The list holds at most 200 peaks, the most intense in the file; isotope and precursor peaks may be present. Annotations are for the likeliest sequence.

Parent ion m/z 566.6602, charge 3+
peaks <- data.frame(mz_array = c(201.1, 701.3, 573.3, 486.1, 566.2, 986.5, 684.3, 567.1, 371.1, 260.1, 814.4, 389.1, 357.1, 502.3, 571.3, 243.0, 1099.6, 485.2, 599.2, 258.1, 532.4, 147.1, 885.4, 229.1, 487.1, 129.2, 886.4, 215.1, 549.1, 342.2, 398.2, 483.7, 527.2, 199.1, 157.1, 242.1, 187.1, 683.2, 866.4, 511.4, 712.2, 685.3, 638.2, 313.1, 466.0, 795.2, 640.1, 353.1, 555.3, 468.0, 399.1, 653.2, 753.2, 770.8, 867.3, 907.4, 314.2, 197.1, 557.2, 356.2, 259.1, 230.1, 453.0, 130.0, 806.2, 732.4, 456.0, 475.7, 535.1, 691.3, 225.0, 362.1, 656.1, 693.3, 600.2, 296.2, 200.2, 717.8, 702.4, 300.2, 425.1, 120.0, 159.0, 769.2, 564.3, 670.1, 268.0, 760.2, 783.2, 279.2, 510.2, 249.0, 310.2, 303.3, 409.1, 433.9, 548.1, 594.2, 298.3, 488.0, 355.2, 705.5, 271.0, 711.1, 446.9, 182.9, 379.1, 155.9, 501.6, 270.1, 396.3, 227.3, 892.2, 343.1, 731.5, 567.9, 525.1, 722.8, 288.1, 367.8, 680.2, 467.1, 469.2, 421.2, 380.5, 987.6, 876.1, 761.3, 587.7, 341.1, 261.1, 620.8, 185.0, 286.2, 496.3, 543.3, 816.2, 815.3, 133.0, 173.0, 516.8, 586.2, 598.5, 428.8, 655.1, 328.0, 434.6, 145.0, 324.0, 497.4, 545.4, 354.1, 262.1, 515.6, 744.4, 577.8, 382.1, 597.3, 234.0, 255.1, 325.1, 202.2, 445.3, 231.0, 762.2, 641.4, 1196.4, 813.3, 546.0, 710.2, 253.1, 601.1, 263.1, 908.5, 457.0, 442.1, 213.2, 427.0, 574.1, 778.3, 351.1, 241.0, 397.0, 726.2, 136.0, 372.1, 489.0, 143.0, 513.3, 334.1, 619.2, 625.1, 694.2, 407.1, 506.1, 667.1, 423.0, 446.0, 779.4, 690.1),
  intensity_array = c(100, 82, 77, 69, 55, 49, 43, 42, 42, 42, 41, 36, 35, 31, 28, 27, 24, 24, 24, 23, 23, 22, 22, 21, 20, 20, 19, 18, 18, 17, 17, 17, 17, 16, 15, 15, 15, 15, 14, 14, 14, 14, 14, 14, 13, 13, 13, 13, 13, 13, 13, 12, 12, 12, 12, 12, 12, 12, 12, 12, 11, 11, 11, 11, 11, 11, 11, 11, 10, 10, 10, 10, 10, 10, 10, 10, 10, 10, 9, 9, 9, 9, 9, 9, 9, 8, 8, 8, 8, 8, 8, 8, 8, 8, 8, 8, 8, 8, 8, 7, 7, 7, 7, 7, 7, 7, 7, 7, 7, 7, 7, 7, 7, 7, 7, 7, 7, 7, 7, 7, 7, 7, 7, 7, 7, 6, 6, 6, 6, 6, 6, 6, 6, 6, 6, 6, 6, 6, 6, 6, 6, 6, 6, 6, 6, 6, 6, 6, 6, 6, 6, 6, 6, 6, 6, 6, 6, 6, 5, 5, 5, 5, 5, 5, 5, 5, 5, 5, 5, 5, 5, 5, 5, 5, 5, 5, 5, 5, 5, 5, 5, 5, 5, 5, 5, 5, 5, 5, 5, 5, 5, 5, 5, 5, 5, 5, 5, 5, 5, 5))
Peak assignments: y1 +K 147.1; y2 +L 260.1; y3 +E 389.1; y4 +I 502.3; y5 +A 573.3; y6 +Q 701.3; y7 +L 814.4; y8 +A 885.4; y9 +T 986.5; y10 +I 1099.6; b2 +DI 229.1; b3 +Q 357.1; b4 +E 486.1; b5 +I 599.2; b7 +IT 813.3; y2-H2O 242.1; y5-H2O 555.3; b8-H2O 866.4; a2 201.1; a5 571.3; b4 isotope 487.1; y5 isotope 574.1; b5 isotope 600.2; y6 isotope 702.4; y7 isotope 815.3; y9 isotope 987.6
Candidates: {"DIQEIITALQAIELK": "confident"}
Modified residues: none; Calculated monoisotopic mass: 1696.9611 Da; Precursor error: -1.4 ppm; Explained intensity: 33%; Bond coverage: 13 of 14; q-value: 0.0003; Protein match: SD01637p (Paip1, Q7K581); Organism: Drosophila melanogaster

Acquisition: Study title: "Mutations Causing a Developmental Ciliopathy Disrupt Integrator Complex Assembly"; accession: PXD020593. The study's record names Drosophila melanogaster and Homo sapiens. Protease: trypsin. Instrument used: Orbitrap Fusion. MS2 resolution: low (0.5 m/z tolerance).